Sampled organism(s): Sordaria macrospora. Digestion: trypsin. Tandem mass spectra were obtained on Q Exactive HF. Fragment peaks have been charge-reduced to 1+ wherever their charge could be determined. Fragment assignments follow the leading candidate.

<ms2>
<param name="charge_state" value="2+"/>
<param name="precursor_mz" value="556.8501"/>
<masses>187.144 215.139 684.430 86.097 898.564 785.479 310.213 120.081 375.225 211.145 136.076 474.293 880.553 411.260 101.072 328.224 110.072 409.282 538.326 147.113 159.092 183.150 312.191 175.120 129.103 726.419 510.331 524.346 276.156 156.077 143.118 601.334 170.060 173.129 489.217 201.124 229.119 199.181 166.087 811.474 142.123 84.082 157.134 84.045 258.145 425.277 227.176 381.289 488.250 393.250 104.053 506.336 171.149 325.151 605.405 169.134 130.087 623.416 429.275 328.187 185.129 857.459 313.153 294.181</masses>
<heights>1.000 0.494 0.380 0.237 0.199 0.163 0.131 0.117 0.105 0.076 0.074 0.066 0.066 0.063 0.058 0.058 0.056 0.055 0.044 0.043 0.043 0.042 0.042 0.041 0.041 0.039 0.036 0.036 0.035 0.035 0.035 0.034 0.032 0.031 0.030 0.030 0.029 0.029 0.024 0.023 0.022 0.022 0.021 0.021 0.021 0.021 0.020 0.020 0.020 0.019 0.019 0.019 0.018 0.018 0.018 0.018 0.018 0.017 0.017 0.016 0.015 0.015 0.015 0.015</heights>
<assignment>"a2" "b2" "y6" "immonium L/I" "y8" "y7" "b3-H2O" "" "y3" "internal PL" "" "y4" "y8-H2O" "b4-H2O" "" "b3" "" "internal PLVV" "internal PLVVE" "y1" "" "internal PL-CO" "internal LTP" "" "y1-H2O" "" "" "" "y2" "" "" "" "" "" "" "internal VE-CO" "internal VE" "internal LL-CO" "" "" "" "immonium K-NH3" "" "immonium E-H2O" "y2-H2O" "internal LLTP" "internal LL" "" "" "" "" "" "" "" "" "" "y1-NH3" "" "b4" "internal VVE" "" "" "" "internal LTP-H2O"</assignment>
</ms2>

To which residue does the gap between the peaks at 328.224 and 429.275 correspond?
Gap 101.051: threonine (T), residue mass 101.048.

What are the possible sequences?
TLLTPLVVEK
Posterior probability: 99%

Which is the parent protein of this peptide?
Large ribosomal subunit protein eL14 domain-containing protein (SMACR_01319, A0A8S8ZUU2), residues 62 to 71.

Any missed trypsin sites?
There are none.